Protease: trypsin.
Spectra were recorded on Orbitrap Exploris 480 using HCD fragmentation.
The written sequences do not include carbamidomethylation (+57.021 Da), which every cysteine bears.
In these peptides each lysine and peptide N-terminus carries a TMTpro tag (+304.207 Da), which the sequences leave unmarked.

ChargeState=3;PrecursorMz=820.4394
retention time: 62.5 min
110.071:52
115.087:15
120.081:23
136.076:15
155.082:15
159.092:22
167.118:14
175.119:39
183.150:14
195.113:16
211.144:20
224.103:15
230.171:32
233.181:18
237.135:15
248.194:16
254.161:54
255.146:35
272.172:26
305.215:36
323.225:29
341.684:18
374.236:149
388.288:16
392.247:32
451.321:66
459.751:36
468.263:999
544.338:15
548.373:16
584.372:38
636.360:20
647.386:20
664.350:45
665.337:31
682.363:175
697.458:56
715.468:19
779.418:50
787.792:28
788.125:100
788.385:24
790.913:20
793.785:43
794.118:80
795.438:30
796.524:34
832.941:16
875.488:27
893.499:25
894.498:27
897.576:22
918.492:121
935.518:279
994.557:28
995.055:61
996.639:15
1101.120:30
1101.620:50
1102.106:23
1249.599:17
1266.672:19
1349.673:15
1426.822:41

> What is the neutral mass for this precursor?
That works out to 2458.296 Da: (m/z − 1.00728) × 3.

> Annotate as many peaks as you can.
175.119 → y1+ +R
272.172 → y2+ +P
341.684 → y6++
935.518 → y8+ +PR
468.263 → y8++
832.941 → y15++
994.557 → y18++ +PLL
795.438 → b4+
894.498 → b5+ +V
254.161 → y2-H2O+
255.146 → y2-NH3+
665.337 → y6-NH3+
918.492 → y8-NH3+
459.751 → y8-NH3++
1249.599 → y11-NH3+
584.372 → b3-H3PO4+
697.458 → b4-H3PO4+
796.524 → b5-H3PO4+
897.576 → b6-H3PO4+
996.639 → b7-H3PO4+
1426.822 → b11-H3PO4+
183.150 → int PL-CO
211.144 → int PL
664.350 → int PRPQGQ
305.215 → intact tag
995.055 → y18++ 13C

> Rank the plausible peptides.
S(+79.97)PLLVTVVESDPRPQGQPR [almost certain, 99%]

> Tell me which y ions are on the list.
y1, y2, y6, y8, y15 and y18.

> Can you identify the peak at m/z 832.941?
Identity of m/z 832.941: y15++ - the last 15 residues (VTVVESDPRPQGQPR), charge 2+.

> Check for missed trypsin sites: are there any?
No missed sites.

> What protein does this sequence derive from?
Protein TASOR 2 (TASOR2, Q5VWN6), residues 2037 to 2055.